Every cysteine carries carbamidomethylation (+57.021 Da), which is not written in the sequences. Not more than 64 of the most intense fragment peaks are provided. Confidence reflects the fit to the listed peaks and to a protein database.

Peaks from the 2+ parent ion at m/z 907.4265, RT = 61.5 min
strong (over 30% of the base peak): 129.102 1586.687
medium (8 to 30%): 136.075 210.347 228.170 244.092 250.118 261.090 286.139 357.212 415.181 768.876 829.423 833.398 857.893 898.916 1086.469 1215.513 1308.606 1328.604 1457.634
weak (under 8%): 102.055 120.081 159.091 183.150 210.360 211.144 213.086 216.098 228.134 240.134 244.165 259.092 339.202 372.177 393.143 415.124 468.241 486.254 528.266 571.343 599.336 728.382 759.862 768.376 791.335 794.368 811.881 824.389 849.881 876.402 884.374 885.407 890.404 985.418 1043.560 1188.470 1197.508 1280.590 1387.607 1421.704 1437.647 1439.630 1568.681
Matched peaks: 393.143 is y3 +NEM; 884.374 is y7; 985.418 is y8 +T; 1086.469 is y9 +T; 1215.513 is y10 +E; 1328.604 is y11 +L; 1457.634 is y12 +E; 1586.687 is y13 +E; 857.893 is y14^2+ +K; 228.170 is b2 +VK; 357.212 is b3 +E; 486.254 is b4 +E; 599.336 is b5 +L; 728.382 is b6 +E; 829.423 is b7 +T; 1043.560 is b9 +TL; 1308.606 is b11 +NE(na); 1421.704 is b12 +L; 768.376 is b13^2+ +N; 261.090 is y2-H2O; 1197.508 is y10-H2O; 1439.630 is y12-H2O; 1568.681 is y13-H2O; 211.144 is b2-NH3; 339.202 is b3-H2O; 468.241 is b4-H2O; 759.862 is b13-NH3^2+; 824.389 is b14-NH3^2+; 571.343 is a5; 898.916 is p-NH3^2+; 216.098 is int(NE-CO); 228.134 is int(LN); 244.092 is int(NE); 259.092 is int(EE); 372.177 is int(EEL); 102.055 is immonium E; 768.876 is b13^2+ 13C
Peptide call: VKEELETTLNELNEM and a sodium ion in place of a proton (+21.982 Da), position not fixed by the fragments
Confidence: highly likely, 90%
Could also be: none found
From protein: Tropomyosin-like (LOC116303629, A0A6P8IPS3); Protein positions: 228-242

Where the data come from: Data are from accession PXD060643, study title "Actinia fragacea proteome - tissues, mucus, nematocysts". Sample: Actinia fragacea. The sample: extract: SDT buffer protein extract, trypsin digest. The enzyme used for digestion was trypsin. Spectra from Q Exactive HF.